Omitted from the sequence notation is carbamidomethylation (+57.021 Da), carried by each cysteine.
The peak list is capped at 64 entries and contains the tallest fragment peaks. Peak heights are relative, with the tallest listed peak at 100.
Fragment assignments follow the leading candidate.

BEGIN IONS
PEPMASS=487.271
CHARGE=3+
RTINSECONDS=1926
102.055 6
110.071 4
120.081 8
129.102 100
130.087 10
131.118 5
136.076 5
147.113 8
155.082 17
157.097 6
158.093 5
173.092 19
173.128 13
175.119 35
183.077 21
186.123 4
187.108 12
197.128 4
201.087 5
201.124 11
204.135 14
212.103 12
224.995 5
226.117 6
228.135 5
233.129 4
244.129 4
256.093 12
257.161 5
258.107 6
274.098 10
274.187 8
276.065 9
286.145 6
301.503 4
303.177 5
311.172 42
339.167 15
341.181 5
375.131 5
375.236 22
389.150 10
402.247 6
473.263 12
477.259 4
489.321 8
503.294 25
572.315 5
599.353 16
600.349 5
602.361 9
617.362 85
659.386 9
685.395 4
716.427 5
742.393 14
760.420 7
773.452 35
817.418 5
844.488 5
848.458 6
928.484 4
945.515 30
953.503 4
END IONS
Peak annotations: y1 = 147.113, y2 = 204.135, y5 = 572.315, y6 = 685.395, y7 = 848.458, y8 = 945.515, y8++ = 473.263, b2 = 244.129, y1-H2O = 129.102, y1-NH3 = 130.087, y2-H2O = 186.123, y2-NH3 = 187.108, y8-NH3 = 928.484, b2-H2O = 226.117, immonium Y = 136.076
Top candidate: KN[Deamidated]GTIPYLRPDGK [0.90]
Share of listed intensity explained: 28% | Bonds covered: 7 of 12 | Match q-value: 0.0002 | Residues whose order the peaks leave open: K1-N2, G3-I5, R9-D11

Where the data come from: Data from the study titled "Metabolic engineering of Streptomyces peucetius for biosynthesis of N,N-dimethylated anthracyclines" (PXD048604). The analysed material came from Streptomyces peucetius subsp. caesius. Protease: trypsin. Fragment spectra were generated by HCD and measured on Q Exactive HF.